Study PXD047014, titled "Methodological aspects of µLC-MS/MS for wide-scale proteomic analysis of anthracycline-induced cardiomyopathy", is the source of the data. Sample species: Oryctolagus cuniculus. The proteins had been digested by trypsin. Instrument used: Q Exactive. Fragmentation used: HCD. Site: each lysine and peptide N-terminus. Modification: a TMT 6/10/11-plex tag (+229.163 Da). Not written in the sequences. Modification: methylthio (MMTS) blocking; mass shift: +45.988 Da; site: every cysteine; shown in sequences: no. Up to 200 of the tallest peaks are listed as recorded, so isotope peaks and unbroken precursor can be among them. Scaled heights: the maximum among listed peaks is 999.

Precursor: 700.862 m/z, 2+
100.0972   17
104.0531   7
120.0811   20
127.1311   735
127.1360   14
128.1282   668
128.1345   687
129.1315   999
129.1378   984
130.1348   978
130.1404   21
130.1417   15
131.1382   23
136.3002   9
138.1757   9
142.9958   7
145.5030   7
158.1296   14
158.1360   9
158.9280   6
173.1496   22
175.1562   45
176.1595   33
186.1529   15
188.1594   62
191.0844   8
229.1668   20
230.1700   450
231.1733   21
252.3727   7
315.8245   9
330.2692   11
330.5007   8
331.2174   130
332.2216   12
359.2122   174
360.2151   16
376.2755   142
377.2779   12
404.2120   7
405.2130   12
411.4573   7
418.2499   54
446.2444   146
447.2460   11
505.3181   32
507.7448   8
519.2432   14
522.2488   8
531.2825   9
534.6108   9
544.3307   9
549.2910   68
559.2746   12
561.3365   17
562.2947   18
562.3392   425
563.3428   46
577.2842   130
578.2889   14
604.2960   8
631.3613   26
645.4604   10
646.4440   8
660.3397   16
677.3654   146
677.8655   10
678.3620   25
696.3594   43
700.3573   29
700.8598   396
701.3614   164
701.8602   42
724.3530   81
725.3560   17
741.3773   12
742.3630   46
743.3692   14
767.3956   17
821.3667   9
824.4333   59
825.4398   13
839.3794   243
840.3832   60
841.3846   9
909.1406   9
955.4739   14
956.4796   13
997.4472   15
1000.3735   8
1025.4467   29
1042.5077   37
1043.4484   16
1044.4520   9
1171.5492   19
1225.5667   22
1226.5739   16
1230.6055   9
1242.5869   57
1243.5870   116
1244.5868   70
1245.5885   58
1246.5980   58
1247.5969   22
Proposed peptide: ESMFN[+0.9840]GEK
Confidence: 99%
Modifications: deamidation on N5
Theoretical neutral mass: 1399.7059 Da
Explained intensity: 88%
Backbone bonds with an ion: 7 of 7
Protein match: Glucose-6-phosphate isomerase (GPI, Q9N1E2)
Location: 82-89
Taxon: Oryctolagus cuniculus
Labelled peaks:
- imm(M), 104.0531
- imm(F), 120.0811
- reporter ion, 127.1311
- reporter ion, 127.1360
- reporter ion, 128.1282
- reporter ion, 128.1345
- reporter ion, 129.1315
- reporter ion, 129.1378
- reporter ion, 130.1348
- reporter ion, 130.1404
- reporter ion, 130.1417
- reporter ion, 131.1382
- intact tag, 230.1700
- intact tag iso1, 231.1733
- a1, 331.2174
- a1 iso1, 332.2216
- b1, 359.2122
- b1 iso1, 360.2151
- y1, 376.2755
- y1 iso1, 377.2779
- y5-NH3^2, 404.2120
- a2, 418.2499
- b2, 446.2444
- b2 iso1, 447.2460
- y2, 505.3181
- y3-H2O, 544.3307
- a3, 549.2910
- b3-H2O, 559.2746
- y3, 562.3392
- y3 iso1, 563.3428
- b3, 577.2842
- b3 iso1, 578.2889
- y4-NH3, 660.3397
- y4, 677.3654
- a4, 696.3594
- precursor^2, 700.8598
- precursor^2 iso1, 701.3614
- precursor^2 iso2, 701.8602
- b4, 724.3530
- b4 iso1, 725.3560
- b5-H2O, 821.3667
- y5, 824.4333
- y5 iso1, 825.4398
- b5, 839.3794
- b5 iso1, 840.3832
- b5 iso2, 841.3846
- y6, 955.4739
- y6 iso1, 956.4796
- a7, 997.4472
- b7, 1025.4467
- y7, 1042.5077